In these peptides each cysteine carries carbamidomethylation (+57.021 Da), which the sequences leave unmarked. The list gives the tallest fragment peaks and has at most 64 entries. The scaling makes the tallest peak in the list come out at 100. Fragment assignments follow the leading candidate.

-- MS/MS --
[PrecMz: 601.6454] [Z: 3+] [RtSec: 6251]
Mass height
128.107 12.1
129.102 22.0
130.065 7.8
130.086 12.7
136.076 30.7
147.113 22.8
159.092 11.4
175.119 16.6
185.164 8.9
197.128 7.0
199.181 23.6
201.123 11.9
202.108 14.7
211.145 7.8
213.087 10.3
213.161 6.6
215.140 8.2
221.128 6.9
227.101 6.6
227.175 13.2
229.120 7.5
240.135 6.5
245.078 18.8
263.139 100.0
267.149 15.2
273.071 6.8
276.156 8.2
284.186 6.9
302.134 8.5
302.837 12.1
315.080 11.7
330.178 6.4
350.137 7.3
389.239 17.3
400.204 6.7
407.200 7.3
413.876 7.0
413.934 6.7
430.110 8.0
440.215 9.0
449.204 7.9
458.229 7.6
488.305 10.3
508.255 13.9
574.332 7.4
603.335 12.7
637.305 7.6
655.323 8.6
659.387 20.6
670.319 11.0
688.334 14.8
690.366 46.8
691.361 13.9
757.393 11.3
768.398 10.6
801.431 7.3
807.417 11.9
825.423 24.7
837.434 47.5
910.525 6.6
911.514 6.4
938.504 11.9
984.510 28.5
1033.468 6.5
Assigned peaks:
y1 +K 147.113
y2 +E 276.156
y3 +L 389.239
y4 +V 488.305
y5 +D 603.335
y6 +S 690.366
y7 +F 837.434
y8 +F 984.510
b4 458.229
y1-H2O 129.102
y1-NH3 130.086
b2-NH3 213.087
b4-H2O 440.215
b6-H2O 688.334
int SDV 302.134
int FSD 350.137
int FSDV 449.204
Suggested sequence: QTEVFTLFFSDVLEK
Match probability: 99%
Competing matches: none close
Formula: C85H127N17O26
Calculated mass: 1801.9138 Da
Intensity explained: 33%
Bond coverage: 9 of 14
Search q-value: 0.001
Source protein: Rho GTPase-activating protein 5 (Arhgap5, P97393)
Position in protein: 927-941
Residues the ladder does not order: Q1-V4, F5-L7

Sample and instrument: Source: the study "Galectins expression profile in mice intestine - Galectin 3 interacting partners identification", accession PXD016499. In terms of species, the sample is from Mus musculus. Sample conditions: strain: C57BL/6; material: jejunum enterocytes. Enzyme: trypsin. The data were collected using HCD fragmentation.